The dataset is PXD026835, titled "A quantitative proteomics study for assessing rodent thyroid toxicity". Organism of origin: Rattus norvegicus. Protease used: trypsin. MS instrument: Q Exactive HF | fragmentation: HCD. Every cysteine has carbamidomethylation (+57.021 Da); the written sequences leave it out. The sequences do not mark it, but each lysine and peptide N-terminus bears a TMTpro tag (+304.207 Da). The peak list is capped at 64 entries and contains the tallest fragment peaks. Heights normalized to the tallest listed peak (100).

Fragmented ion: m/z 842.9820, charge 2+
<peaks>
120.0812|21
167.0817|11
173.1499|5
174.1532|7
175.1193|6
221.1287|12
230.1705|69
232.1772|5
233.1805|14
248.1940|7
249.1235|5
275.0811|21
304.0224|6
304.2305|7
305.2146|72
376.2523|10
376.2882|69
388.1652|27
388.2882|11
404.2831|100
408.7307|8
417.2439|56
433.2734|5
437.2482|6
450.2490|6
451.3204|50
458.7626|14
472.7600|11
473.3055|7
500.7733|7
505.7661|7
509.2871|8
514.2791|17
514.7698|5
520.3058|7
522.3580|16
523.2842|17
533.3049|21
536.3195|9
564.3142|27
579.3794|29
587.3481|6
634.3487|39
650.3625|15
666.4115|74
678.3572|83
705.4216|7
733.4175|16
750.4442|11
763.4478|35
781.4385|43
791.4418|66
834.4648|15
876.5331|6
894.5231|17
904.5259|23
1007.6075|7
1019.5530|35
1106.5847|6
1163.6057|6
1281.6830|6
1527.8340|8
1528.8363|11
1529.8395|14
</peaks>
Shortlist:
1) VCNLIDSGAK	0.99
Mods: only the fixed ones
Monoisotopic mass: 1683.9475 Da
Share of listed intensity explained: 63%
Bond coverage: 9 of 9
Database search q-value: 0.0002
Protein match: Methylmalonate-semialdehyde/malonate-semialdehyde dehydrogenase [acylating], mitochondrial (Aldh6a1, Q02253)
Taxon: Rattus norvegicus
Residues the ladder does not order: none
Annotation: y1 (451.3204), y2 (522.3580), y3 (579.3794), y4 (666.4115), y5 (781.4385), y6 (894.5231), y7 (1007.6075), y9 (1281.6830), b1 (404.2831), b2 (564.3142), b3 (678.3572), b4 (791.4418), b5 (904.5259), b6 (1019.5530), b7 (1106.5847), b8 (1163.6057), a1 (376.2882), a2 (536.3195), a3 (650.3625), a4 (763.4478), a5 (876.5331), parent-NH3^2 (834.4648), CN internal (275.0811), CNL internal (388.1652), whole tag (305.2146)